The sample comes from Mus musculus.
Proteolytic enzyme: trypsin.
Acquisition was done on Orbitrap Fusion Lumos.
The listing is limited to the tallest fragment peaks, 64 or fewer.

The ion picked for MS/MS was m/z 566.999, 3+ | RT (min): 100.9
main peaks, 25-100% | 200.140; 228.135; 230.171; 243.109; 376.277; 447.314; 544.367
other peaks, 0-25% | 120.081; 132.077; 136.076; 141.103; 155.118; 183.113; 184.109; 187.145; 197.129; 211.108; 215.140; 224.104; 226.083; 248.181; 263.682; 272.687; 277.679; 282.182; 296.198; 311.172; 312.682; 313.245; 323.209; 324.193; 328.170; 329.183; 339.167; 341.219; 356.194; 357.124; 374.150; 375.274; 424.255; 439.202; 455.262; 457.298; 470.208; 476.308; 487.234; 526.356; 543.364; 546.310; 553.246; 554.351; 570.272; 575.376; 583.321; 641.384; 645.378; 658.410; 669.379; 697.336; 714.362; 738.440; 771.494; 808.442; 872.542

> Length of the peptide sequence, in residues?
It has 13 residues.

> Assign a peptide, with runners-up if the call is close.
NLINQMLTINPAK[TMT6plex] [0.99]

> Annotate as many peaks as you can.
376.277 = y_1; 447.314 = y_2; 544.367 = y_3; 272.687 = y_3^2+; 658.410 = y_4; 771.494 = y_5; 872.542 = y_6; 228.135 = b_2; 341.219 = b_3; 455.262 = b_4; 583.321 = b_5; 714.362 = b_6; 526.356 = y_3-H2O; 641.384 = y_4-NH3; 211.108 = b_2-NH3; 323.209 = b_3-H2O; 324.193 = b_3-NH3; 697.336 = b_6-NH3; 200.140 = a_2; 187.145 = internal LT-CO; 197.129 = internal LT-H2O; 215.140 = internal LT; 243.109 = internal NQ; 311.172 = internal TIN-H2O; 329.183 = internal TIN; 356.194 = internal INQ; 374.150 = internal NQM; 487.234 = internal INQM; 230.171 = whole tag

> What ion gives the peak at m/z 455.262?
At m/z 455.262 the ion is b_4, which denotes the first 4 residues (NLIN), charge 1+.